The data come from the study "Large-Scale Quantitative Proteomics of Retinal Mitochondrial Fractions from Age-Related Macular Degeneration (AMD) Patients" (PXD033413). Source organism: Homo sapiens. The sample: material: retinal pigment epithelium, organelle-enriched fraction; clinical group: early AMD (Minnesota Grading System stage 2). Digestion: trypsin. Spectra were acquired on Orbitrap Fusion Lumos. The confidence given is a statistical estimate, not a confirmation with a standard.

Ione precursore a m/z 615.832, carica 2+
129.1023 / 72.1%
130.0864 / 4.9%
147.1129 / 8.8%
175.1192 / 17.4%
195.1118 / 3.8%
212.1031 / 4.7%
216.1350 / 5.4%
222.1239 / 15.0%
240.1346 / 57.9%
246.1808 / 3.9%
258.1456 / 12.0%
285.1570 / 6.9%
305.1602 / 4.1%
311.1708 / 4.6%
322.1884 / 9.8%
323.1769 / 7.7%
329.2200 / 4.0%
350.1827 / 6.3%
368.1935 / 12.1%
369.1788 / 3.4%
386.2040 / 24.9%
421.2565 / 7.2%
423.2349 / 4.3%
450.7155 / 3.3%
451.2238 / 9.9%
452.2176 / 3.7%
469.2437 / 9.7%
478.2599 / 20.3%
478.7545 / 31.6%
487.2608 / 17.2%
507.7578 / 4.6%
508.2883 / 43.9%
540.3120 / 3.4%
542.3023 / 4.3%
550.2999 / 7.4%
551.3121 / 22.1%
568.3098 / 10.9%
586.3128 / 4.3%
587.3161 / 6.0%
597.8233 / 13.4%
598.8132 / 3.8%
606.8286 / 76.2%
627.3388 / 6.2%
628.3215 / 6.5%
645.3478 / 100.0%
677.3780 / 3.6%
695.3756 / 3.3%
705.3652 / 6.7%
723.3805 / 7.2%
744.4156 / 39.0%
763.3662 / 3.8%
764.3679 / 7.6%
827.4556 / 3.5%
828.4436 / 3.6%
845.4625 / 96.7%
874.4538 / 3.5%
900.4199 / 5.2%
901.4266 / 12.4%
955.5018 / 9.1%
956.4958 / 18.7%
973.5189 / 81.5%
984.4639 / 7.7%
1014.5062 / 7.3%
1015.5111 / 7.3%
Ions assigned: 175.1192: y1 +R; 322.1884: y2 +F; 421.2565: y3 +V; 508.2883: y4 +S; 645.3478: y5 +H; 323.1769: y5++; 744.4156: y6 +V; 845.4625: y7 +T; 423.2349: y7++; 973.5189: y8 +Q; 487.2608: y8++; 551.3121: y9++ +K; 258.1456: b2 +EK; 386.2040: b3 +Q; 723.3805: b6 +TVH; 305.1602: y2-NH3; 627.3388: y5-H2O; 628.3215: y5-NH3; 827.4556: y7-H2O; 828.4436: y7-NH3; 956.4958: y8-NH3; 478.2599: y8-H2O++; 478.7545: y8-NH3++; 542.3023: y9-H2O++; 240.1346: b2-H2O; 368.1935: b3-H2O; 369.1788: b3-NH3; 469.2437: b4-H2O; 568.3098: b5-H2O; 705.3652: b6-H2O; 606.8286: parent-H2O++
First choice: EKQTVHSVFR
ID confidence: 0.99
PTMs: none | Elemental formula: C54H87N17O16 | Monoisotopic mass: 1229.6517 Da | Bond coverage: 9 of 9 | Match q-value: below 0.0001 | Species: Homo sapiens | Residues whose order the peaks leave open: none